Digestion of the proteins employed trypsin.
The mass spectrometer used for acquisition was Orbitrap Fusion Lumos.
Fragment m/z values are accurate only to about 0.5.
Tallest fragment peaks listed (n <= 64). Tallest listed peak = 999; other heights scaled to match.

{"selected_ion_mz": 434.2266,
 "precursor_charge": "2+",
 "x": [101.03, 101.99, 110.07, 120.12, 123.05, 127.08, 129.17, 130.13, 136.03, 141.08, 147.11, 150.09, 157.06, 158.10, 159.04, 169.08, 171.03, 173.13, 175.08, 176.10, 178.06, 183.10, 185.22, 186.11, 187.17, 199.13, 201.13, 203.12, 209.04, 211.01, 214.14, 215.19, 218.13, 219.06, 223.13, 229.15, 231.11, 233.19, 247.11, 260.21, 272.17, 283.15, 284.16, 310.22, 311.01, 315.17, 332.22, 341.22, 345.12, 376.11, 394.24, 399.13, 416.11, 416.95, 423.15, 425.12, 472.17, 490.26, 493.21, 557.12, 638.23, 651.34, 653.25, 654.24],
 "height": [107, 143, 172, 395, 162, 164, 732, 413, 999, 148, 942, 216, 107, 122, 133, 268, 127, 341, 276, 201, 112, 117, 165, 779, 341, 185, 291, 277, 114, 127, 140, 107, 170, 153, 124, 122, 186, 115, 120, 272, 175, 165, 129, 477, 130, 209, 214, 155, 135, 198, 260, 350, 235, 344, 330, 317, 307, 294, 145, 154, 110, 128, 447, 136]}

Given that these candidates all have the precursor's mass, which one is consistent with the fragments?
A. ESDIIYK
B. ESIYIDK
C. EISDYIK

Choice A (ESDIIYK). Series b and y, matched ions: 5 for A, 3 for B and 3 for C.

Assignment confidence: 0.90
Matched peaks: 147.11 (y(1)), 310.22 (y(2)), 423.15 (y(3)), 651.34 (y(5)), 332.22 (b(3)), 129.17 (y(1)-H2O), 199.13 (b(2)-H2O), 101.99 (a(1)), 425.12 (precursor-H2O++), 136.03 (immonium Y)